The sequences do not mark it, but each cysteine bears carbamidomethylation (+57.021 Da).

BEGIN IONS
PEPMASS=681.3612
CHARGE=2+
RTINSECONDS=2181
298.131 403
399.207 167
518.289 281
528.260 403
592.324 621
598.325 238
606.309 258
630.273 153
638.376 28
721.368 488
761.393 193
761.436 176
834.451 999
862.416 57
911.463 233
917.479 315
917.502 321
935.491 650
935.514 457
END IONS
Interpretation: [Acetyl]-VADVTLESAMKR 0.90
Modifications: acetylation on the N-terminus; Chemical formula: C57H100N16O20S; Error: +4.3 ppm; Neutral mass: 1360.708 Da; Order not fixed by the main ion series: V1-V4, S8-R12
Marked peaks: 834.45 [y7], 935.49 [y8], 592.32 [y5], 721.37 [y6], 528.26 [b5], 917.48 [y8-H2O]

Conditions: The analysed material came from Chlamydomonas reinhardtii. The study asks how mitochondrial complex I, including the ferredoxin bridge and carbonic anhydrase domain, is assembled in Chlamydomonas reinhardtii, focusing on the assembly factor NDUFAF3. Mitochondria from a strain with C-terminally 3xFLAG-tagged NDUFAF3 were used for anti-FLAG immunoprecipitations, compared with wild-type mitochondria. Protein G immunoprecipitations with or without TYKY antibodies were also run, and interacting proteins were identified by mass spectrometry. Recorded for this sample: material: purified mitochondria; extract: immunoprecipitation eluate. Digestion was done with trypsin. Acquisition was done on Q Exactive.